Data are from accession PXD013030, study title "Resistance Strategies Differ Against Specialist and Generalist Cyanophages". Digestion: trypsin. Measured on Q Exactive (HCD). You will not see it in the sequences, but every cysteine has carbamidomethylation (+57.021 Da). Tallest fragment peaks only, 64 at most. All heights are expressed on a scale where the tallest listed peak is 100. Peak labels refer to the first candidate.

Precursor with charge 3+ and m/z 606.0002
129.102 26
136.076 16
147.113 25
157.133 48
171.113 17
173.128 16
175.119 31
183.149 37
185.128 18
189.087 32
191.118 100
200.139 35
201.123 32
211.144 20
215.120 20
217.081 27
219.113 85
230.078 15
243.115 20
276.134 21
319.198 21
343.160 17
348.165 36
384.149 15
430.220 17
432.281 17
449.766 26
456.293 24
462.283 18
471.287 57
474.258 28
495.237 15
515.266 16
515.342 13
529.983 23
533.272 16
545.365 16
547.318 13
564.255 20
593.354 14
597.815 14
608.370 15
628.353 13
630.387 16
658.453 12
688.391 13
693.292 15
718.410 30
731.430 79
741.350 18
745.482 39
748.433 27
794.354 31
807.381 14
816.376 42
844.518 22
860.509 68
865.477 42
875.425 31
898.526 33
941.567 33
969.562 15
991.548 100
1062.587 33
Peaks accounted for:
ion	m/z
y_1 +K	147.113
y_3++ +VV	173.128
y_6 +DVA	630.387
y_7 +T	731.430
y_8 +L	844.518
y_9 +P	941.567
y_9++	471.287
b_2 +FQ	276.134
b_5 +GTV	533.272
b_9	875.425
y_1-H2O	129.102
y_9-H2O++	462.283
b_5-H2O	515.266
Possible peptides:
* FQGTVLGGDPLTDVAVVK (0.90)
PTMs: none
Elemental formula: C82H134N20O26
Share of listed intensity explained: 21%
Bond coverage: 8 of 17
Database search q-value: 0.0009
Probably mixed in: FAMDSLLLTAK/2 at m/z 605.33, with b_2 219.113, y_3 319.198, y_4 432.281, y_5 545.365, y_6 658.453, y_7 745.482, y_8 860.509, y_9 991.548, y_10 1062.587